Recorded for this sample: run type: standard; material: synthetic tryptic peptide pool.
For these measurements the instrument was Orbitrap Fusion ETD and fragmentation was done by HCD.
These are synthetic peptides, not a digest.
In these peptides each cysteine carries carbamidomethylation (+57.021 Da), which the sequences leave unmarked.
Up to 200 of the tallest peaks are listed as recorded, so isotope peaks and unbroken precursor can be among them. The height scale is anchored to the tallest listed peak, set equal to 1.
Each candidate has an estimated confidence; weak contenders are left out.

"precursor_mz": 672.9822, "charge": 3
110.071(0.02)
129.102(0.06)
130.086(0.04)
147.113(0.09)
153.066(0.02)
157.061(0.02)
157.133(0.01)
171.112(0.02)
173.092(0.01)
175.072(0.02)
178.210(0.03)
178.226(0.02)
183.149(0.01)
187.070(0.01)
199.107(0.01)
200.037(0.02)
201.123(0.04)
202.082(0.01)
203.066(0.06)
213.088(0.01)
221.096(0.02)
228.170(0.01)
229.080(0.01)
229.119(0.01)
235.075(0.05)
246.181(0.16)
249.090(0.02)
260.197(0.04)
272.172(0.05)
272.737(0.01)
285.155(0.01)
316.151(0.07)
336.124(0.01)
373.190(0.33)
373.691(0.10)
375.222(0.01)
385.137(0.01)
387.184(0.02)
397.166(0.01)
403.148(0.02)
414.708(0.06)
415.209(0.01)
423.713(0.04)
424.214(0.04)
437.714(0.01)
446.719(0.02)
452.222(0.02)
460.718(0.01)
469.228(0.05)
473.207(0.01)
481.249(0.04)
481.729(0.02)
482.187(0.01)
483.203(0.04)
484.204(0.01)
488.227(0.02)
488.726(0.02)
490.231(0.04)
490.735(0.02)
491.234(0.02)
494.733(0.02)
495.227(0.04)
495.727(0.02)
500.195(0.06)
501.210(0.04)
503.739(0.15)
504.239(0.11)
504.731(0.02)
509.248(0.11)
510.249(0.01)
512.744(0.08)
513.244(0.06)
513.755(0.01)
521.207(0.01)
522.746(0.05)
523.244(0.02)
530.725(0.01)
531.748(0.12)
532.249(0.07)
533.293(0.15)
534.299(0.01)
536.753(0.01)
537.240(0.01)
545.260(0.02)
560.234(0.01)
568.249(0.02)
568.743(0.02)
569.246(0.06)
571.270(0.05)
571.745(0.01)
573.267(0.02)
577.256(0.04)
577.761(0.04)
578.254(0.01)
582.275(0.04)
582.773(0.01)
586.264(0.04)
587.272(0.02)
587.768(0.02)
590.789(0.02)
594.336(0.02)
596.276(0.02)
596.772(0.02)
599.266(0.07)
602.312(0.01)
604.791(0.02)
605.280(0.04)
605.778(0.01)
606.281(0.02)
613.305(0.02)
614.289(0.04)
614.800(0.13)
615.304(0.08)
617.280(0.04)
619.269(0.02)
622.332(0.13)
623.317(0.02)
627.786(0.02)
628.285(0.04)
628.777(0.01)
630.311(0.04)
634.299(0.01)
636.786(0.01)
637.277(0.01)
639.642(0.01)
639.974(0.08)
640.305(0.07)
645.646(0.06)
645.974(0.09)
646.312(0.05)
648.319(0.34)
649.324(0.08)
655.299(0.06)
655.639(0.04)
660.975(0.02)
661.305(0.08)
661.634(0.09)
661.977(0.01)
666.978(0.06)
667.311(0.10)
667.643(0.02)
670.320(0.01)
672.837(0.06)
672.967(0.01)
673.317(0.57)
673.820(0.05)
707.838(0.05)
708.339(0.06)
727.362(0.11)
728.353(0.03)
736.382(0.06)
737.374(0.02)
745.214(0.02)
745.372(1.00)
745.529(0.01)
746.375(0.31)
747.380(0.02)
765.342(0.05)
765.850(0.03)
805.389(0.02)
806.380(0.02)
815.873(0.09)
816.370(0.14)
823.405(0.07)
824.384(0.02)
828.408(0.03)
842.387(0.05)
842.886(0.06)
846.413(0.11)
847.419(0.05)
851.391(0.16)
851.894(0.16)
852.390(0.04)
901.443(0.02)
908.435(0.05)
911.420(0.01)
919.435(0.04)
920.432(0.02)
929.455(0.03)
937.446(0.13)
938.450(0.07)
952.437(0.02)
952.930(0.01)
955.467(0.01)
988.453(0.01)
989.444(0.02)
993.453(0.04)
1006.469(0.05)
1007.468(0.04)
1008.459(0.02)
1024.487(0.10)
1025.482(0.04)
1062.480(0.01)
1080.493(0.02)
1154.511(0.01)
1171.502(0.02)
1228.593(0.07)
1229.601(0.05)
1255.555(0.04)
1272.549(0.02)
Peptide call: LGNSHINSNSM[+15.9949]TPN[+0.9840]GTEVK
Probability: 0.98
Calculated monoisotopic mass: 2015.9218 Da; Bond coverage: 14 of 18; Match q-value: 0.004; Neutral mass: 2015.925 Da; Residues whose order the peaks leave open: L1-G2, S4-H5, N7-S8, G15-T16
Annotation:
  110.071 H immonium
  129.102 y1-H2O
  130.086 y1-NH3
  147.113 y1
  171.112 b2
  199.107 int(TP)
  201.123 int(EV-CO)
  202.082 int(NS)
  213.088 int(PN[+0.9840])
  221.096 int(M[+15.9949]T-CO)
  228.170 y2-H2O
  229.119 int(EV)
  235.075 int(SM[+15.9949])
  246.181 y2
  249.090 int(M[+15.9949]T)
  285.155 b3
  316.151 y6-NH3++
  336.124 int(SM[+15.9949]T)
  373.190 y7++
  373.691 y7++ isotope
  375.222 y3
  387.184 int(GTEV)
  403.148 int(N[+0.9840]GTE)
  414.708 y8-H2O++
  415.209 y8-H2O++ isotope
  423.713 y8++
  424.214 y8++ isotope
  452.222 int(NSHI)
  460.718 b9-NH3++
  469.228 b9++
  481.249 a5
  488.227 y9-H2O++
  488.726 y9-H2O++ isotope
  500.195 int(PN[+0.9840]GTE)
  503.739 b10-H2O++
  504.239 b10-H2O++ isotope
  509.248 b5
  510.249 b5 isotope
  512.744 b10++
  513.244 b10++ isotope
  513.755 b10++ 2nd isotope
  533.293 y5
  534.299 y5 isotope
  577.256 b11-H2O++
  577.761 b11-H2O++ isotope
  578.254 b11-H2O++ 2nd isotope
  586.264 b11++
  594.336 a6
  599.266 int(PN[+0.9840]GTEV)
  622.332 b6
  630.311 y6-H2O
  636.786 b12++
  637.277 b12++ isotope
  648.319 y6
  649.324 y6 isotope
  666.978 precursor-H2O+++
  667.311 precursor-NH3+++
  667.643 precursor-NH3+++ isotope
  727.362 y7-H2O
  728.353 y7-H2O isotope
  745.372 y7
  746.375 y7 isotope
  747.380 y7 2nd isotope
  805.389 b8-H2O
  806.380 b8-NH3
  823.405 b8
  828.408 y8-H2O
  846.413 y8
  847.419 y8 isotope
  919.435 b9-H2O
  920.432 b9-H2O isotope
  929.455 y9-CH4SO
  937.446 b9
  938.450 b9 isotope
  993.453 y9
  1006.469 b10-H2O
  1007.468 b10-H2O isotope
  1008.459 b10-H2O 2nd isotope
  1024.487 b10
  1025.482 b10 isotope
  1062.480 y10-H2O
  1080.493 y10